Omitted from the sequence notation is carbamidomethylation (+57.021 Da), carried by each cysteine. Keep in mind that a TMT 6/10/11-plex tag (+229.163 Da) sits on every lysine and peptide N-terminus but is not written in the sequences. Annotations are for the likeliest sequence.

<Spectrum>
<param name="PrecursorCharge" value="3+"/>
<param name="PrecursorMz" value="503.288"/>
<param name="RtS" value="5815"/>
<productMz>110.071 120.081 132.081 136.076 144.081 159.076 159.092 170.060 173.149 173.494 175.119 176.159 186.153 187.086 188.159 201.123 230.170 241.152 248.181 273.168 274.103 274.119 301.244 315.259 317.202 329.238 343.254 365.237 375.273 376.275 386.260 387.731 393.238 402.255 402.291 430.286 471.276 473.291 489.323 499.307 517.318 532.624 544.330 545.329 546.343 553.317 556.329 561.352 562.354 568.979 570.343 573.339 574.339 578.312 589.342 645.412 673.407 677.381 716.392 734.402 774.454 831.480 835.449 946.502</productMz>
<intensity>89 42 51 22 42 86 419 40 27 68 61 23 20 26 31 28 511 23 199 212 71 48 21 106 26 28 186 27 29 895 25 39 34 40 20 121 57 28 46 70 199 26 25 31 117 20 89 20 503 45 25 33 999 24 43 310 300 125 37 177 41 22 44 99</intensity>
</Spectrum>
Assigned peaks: 376.275 [y1], 562.354 [y2], 677.381 [y3], 734.402 [y4], 835.449 [y5], 343.254 [b1], 430.286 [b2], 517.318 [b3], 574.339 [b4], 673.407 [b5], 774.454 [b6], 831.480 [b7], 946.502 [b8], 545.329 [y2-NH3], 273.168 [y2-NH3(2+)], 716.392 [y4-H2O], 499.307 [b3-H2O], 556.329 [b4-H2O], 315.259 [a1], 402.291 [a2], 489.323 [a3], 546.343 [a4], 645.412 [a5], 159.076 [int. TG], 201.123 [int. VT], 274.103 [int. TGD], 159.092 [immonium W], 230.170 [intact tag]
Possible sequences: {"LSSGVTGDWK": "almost certain"}
Calculated mass: 1506.8448 Da
Intensity explained: 80%
Order not shown by the fragments: none

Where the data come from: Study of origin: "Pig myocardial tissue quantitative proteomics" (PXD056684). The origin of the sample is Sus scrofa domesticus. Myocardial proteins were digested with trypsin on 30K filters and labelled with TMT10plex. Peptides were separated on a 50 cm C18 nano-column with a 300 min gradient and analysed on an Orbitrap Fusion by DDA with HCD fragmentation. Experimental condition: strain: Large White; material: myocardial tissue. The protein sample was treated with trypsin for digestion. Instrument and fragmentation method: Orbitrap Fusion, HCD.